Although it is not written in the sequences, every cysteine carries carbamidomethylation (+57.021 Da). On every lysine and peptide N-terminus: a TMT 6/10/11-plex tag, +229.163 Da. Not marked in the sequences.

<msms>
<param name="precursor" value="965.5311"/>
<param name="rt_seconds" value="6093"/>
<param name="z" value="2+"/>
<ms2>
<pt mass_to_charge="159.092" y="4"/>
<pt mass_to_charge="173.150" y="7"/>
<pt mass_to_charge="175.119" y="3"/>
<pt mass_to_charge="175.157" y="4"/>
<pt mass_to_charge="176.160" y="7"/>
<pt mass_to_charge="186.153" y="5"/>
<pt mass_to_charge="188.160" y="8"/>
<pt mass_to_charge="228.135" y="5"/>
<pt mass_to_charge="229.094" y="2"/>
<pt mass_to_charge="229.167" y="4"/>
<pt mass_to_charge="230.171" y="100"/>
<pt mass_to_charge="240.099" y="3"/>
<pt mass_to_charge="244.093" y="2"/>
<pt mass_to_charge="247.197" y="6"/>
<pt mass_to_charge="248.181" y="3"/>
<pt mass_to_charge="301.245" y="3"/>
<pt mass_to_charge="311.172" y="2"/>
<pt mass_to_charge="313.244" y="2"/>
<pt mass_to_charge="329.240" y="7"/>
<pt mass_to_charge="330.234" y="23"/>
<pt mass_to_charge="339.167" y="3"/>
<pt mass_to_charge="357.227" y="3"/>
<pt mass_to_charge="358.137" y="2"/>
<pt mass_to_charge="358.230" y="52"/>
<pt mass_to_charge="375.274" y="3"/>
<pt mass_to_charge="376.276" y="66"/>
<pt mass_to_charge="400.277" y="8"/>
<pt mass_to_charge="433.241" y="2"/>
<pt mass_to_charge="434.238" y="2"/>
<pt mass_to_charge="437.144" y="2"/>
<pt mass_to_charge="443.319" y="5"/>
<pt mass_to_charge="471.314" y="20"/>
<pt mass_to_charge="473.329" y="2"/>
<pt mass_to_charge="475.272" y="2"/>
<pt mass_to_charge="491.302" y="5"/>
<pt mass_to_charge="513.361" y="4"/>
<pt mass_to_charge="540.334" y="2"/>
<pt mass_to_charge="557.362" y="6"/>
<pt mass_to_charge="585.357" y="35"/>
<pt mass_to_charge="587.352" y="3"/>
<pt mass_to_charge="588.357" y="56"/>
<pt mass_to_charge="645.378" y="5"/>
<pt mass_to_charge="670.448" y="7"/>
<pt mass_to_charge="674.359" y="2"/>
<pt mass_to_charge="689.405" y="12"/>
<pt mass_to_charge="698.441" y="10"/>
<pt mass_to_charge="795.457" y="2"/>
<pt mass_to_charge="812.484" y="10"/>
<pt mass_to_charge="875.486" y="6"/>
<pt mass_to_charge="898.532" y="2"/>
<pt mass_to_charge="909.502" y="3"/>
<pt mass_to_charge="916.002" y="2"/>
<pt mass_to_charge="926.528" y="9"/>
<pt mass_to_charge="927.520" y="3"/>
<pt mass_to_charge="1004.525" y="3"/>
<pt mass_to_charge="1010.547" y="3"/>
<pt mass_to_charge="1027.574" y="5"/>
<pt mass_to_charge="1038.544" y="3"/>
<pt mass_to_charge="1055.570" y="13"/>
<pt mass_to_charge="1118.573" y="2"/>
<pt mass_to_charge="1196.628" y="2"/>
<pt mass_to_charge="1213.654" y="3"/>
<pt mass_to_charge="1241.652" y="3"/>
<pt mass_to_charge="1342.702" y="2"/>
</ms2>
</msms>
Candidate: QLNLNNEWTPDK (99%)
Elemental formula: C80[13C]8H138N20[15N]2O26
Theoretical neutral mass: 1929.0362 Da
Share of listed intensity explained: 80%
Bonds covered: 11 of 11
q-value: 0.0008
Taxon: Mus musculus
Stretches of unproven order: none
Peak labels:
mz,ion
159.092,imm. W
228.135,int LN
229.094,int NN
230.171,cleaved tag
244.093,int NE
330.234,a_1
358.137,int NNE
358.230,b_1
376.276,y_1
443.319,a_2
471.314,b_2
491.302,y_2
557.362,a_3
585.357,b_3
588.357,y_3
670.448,a_4
689.405,y_4
698.441,b_4
795.457,b_5-NH3
812.484,b_5
875.486,y_5
898.532,a_6
909.502,b_6-NH3
926.528,b_6
1004.525,y_6
1027.574,a_7
1038.544,b_7-NH3
1055.570,b_7
1118.573,y_7
1213.654,a_8
1241.652,b_8
1342.702,b_9

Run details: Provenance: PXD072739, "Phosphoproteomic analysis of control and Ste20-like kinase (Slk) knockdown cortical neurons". Sample source (organism): Mus musculus. Neurons lysed in SDS buffer with phosphatase inhibitors, lyophilized, trypsin digested, TMT10plex labelled, pooled, phosphopeptide enriched, fractionated by hydrophilic ion chromatography, analysed by nano LC-MS/MS on a Q Exactive. Conditions of this sample: material: cultured cortical neurons; time: 14-15 days in vitro; medium: Basal Medium Eagle with B-27, FBS, glucose, L-glutamine; extract: phosphopeptide enrichment; mixed conditions: control vector (channels 126-128C) and Slk knockdown shRNA (channels 129N-131). The enzyme used for digestion was trypsin. Which instrument and fragmentation? Q Exactive and HCD.